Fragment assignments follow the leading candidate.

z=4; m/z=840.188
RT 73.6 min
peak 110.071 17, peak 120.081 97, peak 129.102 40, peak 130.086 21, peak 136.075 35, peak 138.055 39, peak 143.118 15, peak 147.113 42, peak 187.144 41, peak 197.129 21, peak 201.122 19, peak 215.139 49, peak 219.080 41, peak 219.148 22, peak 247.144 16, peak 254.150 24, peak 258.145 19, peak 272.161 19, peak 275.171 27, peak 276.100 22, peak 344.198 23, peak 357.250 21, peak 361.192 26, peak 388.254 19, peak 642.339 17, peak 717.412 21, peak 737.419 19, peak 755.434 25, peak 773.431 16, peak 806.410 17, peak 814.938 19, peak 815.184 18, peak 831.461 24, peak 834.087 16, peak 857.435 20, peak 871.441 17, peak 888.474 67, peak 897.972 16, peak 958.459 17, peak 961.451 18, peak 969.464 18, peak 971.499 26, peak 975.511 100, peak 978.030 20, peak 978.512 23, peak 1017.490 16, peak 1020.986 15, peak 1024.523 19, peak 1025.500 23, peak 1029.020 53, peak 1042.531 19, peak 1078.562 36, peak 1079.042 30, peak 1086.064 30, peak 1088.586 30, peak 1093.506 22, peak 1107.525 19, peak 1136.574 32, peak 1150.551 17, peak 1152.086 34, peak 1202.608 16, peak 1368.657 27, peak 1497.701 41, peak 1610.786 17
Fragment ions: 147.113 is y1, 275.171 is y2, 388.254 is y3, 717.412 is y6, 831.461 is y7, 888.474 is y8, 975.511 is y9, 1088.586 is y10, 215.139 is b2, 272.161 is b3, 773.431 is b8, 129.102 is y1-18, 130.086 is y1-17, 258.145 is y2-17, 871.441 is y8-17, 197.129 is b2-18, 254.150 is b3-18, 642.339 is b7-18, 755.434 is b8-18, 187.144 is a2, 201.122 is int SI, 110.071 is immonium H, 120.081 is immonium F
Ranking: {"LTGLTSSIPDMILGHLFSQEELSGNSELIQK": 0.90}
Elemental formula: C147H241N37O50S | Intensity explained: 44% | Order not fixed by the main ion series: L1-T2, L4-I8, P9-E21, S26-L28

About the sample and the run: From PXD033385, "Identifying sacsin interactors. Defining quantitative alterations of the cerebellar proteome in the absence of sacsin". The study covers Homo sapiens and Mus musculus. Experimental condition: strain: C57BL/6; material: cerebellum; genotype: wild type; extract: whole tissue lysate (8 M urea); method: Orbitrap Exploris 480. The sample was digested using trypsin. Peptides were fragmented with HCD.